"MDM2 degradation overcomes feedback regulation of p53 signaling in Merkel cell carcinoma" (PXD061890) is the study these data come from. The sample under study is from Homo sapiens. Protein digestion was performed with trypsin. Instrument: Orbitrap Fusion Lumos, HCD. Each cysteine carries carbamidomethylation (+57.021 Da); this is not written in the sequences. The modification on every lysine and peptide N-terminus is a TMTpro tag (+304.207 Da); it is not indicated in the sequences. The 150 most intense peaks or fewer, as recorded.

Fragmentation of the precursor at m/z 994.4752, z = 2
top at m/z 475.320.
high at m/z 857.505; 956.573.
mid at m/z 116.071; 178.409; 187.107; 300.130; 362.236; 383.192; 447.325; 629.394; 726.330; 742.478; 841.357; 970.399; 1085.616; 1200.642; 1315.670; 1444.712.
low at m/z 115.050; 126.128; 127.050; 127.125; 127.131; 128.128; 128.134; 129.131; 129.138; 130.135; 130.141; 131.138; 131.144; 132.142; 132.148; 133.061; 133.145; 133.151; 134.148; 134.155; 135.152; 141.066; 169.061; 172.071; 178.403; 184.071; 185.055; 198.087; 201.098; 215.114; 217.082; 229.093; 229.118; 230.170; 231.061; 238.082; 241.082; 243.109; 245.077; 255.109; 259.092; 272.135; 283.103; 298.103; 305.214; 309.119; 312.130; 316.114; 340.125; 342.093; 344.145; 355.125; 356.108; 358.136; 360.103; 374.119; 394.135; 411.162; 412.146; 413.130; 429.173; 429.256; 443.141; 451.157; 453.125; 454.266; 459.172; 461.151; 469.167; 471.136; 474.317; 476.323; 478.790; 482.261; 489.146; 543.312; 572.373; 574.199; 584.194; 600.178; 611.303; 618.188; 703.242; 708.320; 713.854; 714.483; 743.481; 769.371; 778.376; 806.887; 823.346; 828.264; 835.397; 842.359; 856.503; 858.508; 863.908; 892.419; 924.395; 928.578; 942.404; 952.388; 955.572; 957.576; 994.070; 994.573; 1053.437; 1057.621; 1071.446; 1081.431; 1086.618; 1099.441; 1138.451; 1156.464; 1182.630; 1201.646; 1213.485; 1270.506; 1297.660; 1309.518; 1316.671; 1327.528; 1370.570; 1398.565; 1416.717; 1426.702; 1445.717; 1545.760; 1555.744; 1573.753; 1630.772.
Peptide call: GIPGLDVEDDEEGGGGAP 99%
Modified residues: only the fixed ones
Formula: C77[13C]7H131N19[15N]2O34
Error: +0.8 ppm
Protein match: A-kinase anchor protein 8-like (AKAP8L, Q9ULX6)
Protein's organism: Homo sapiens
Observed mass: 1986.936 Da
Order taken from the database: none
Matched peaks:
mz,ion
116.071,y1
187.107,y2
362.236,b1
475.320,b2
572.373,b3
629.394,b4
742.478,b5
857.505,b6
956.573,b7
1085.616,b8
1200.642,b9
1315.670,b10
1444.712,b11
1573.753,b12
1630.772,b13
1398.565,y15-H2O
1182.630,b9-H2O
1297.660,b10-H2O
1426.702,b11-H2O
1555.744,b12-H2O
447.325,a2
714.483,a5
928.578,a7
1057.621,a8
1416.717,a11
1545.760,a12
115.050,internal-GG
172.071,internal-GGG
217.082,internal-ED-CO
229.093,internal-GGGG
229.118,internal-LD
231.061,internal-DD
241.082,internal-EE-H2O
243.109,internal-GGGA
245.077,internal-ED
259.092,internal-EE
298.103,internal-EEG-H2O
316.114,internal-EEG
342.093,internal-EDD-H2O
344.145,internal-DVE
356.108,internal-DEE-H2O
360.103,internal-EDD
374.119,internal-DEE
383.192,internal-PGLD
459.172,internal-DVED
482.261,internal-PGLDV
489.146,internal-EDDE
611.303,internal-PGLDVE
305.214,tag ion
126.128,tag reporter
127.125,tag reporter
127.131,tag reporter
128.128,tag reporter
128.134,tag reporter
129.131,tag reporter
129.138,tag reporter
130.135,tag reporter
130.141,tag reporter
131.138,tag reporter
131.144,tag reporter
132.142,tag reporter
132.148,tag reporter
133.145,tag reporter
133.151,tag reporter
134.148,tag reporter
134.155,tag reporter
135.152,tag reporter
476.323,b2 M+1
743.481,b5 M+1
858.508,b6 M+1
957.576,b7 M+1
1086.618,b8 M+1
1201.646,b9 M+1
1316.671,b10 M+1
1445.717,b11 M+1